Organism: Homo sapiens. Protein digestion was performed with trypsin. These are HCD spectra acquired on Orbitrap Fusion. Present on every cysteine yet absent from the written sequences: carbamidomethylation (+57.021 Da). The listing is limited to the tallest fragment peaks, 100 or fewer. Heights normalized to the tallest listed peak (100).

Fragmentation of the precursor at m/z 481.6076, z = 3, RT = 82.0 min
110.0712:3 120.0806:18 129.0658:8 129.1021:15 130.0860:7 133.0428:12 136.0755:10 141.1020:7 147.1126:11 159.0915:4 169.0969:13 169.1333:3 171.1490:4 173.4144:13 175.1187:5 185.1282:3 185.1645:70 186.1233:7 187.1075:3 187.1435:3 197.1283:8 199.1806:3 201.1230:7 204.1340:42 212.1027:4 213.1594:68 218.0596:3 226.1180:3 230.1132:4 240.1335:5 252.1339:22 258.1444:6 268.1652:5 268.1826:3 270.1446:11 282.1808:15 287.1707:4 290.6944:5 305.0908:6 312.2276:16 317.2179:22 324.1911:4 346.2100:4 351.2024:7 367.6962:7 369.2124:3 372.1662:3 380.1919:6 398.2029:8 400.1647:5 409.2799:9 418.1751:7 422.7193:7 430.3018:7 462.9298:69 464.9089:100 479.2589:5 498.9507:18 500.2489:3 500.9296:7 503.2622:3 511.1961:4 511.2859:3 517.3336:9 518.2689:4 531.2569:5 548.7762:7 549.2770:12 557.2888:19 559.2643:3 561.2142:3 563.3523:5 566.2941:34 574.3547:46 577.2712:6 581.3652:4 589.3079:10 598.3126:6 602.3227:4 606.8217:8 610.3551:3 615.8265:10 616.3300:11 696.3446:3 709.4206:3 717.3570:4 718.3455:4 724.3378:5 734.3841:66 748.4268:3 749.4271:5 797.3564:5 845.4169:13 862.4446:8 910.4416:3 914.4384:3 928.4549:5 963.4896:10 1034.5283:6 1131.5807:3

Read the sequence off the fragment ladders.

Neutral mass 1441.801 Da (precursor m/z 481.6076, 3+).

Series: y; read from: C-terminus; start: water plus a proton (19.018):
y1 147.1126: +128.0948 = K
y2 204.1340: +57.0214 = G
y3 317.2179: +113.0839 = L/I
y4 430.3018: +113.0839 = L/I
y5 517.3336: +87.0318 = S
y6 574.3547: +57.0211 = G
y7 734.3841: +160.0294 = C(+57.02)
y8 862.4446: +128.0605 = Q
y9 963.4896: +101.0450 = T
y10 1034.5283: +71.0387 = A
y11 1131.5807: +97.0524 = P
From the last y ion to the intact peptide (MH+): 311.23 = a gap that this step does not resolve

With a proton (1.007) as the starting point, the b ladder from the N-terminus reads:
b2 213.1594: +212.1521 = a gap that may be L/I + V (this step gives no order)
b3 312.2276: +99.0682 = V
b4 409.2799: +97.0523 = P
b6 581.3652: +172.0853 = a gap that may be A + T (this step gives no order)
b7 709.4206: +128.0554 = Q

These steps get as far as [212.1521 Da]VPATQCGSLLGK, leaving the gaps open. I and L are not distinguished.

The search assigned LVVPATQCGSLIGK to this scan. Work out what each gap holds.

LV weighs 212.152, for the gap of 212.1521.
Whole peptide: calculated 1441.796 Da, measured 1441.801.

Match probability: 0.99
Peak assignments: {"147.1126": "y1", "204.1340": "y2", "317.2179": "y3", "430.3018": "y4", "517.3336": "y5", "574.3547": "y6", "734.3841": "y7", "367.6962": "y7++", "862.4446": "y8", "963.4896": "y9", "1034.5283": "y10", "1131.5807": "y11", "566.2941": "y11++", "615.8265": "y12++", "213.1594": "b2", "312.2276": "b3", "409.2799": "b4", "581.3652": "b6", "709.4206": "b7", "129.1021": "y1-H2O", "130.0860": "y1-NH3", "186.1233": "y2-H2O", "187.1075": "y2-NH3", "717.3570": "y7-NH3", "845.4169": "y8-NH3", "422.7193": "y8-H2O++", "557.2888": "y11-H2O++", "606.8217": "y12-H2O++", "563.3523": "b6-H2O", "185.1645": "a2", "141.1020": "int(PA-CO)", "169.0969": "int(PA)", "169.1333": "int(VP-CO)", "197.1283": "int(VP)", "201.1230": "int(SL)", "212.1027": "int(TQ-H2O)", "218.0596": "int(CG)", "230.1132": "int(TQ)", "240.1335": "int(GSL-H2O)", "252.1339": "int(PAT-H2O)", "258.1444": "int(GSL)", "268.1652": "int(VPA)", "270.1446": "int(PAT)", "305.0908": "int(CGS)", "369.2124": "int(VPAT)", "398.2029": "int(PATQ)", "418.1751": "int(CGSL)", "133.0428": "imm. C(cam)", "616.3300": "y12++ isotope"}